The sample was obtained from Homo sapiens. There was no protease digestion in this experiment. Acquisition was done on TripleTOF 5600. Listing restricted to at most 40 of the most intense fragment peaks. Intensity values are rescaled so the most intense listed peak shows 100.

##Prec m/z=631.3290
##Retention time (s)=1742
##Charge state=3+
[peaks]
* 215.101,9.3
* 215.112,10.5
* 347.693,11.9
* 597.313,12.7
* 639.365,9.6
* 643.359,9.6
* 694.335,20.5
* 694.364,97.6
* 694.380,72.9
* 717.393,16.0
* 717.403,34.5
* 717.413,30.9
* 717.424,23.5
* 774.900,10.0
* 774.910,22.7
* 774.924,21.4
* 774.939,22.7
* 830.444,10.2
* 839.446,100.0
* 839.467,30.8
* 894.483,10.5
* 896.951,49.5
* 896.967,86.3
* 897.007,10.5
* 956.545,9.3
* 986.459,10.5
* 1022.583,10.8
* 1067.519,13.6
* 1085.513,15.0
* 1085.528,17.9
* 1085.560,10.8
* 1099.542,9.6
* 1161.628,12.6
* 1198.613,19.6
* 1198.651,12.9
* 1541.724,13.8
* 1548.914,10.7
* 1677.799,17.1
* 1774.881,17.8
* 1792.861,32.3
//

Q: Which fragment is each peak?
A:
m/z 597.31: y4
m/z 694.36: y5
m/z 347.69: y5++
m/z 894.48: y7
m/z 639.37: y11++
m/z 717.40: y13++
m/z 774.92: y14++
m/z 839.45: y15++
m/z 896.95: y16++
m/z 215.10: b2
m/z 1085.53: b11
m/z 1198.61: b12
m/z 1161.63: y10-NH3
m/z 830.44: y15-H2O++
m/z 1774.88: y16-H2O
m/z 1067.52: b11-H2O

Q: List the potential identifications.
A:
- VDEDGVVRGASIPFQFR (confidence 99%)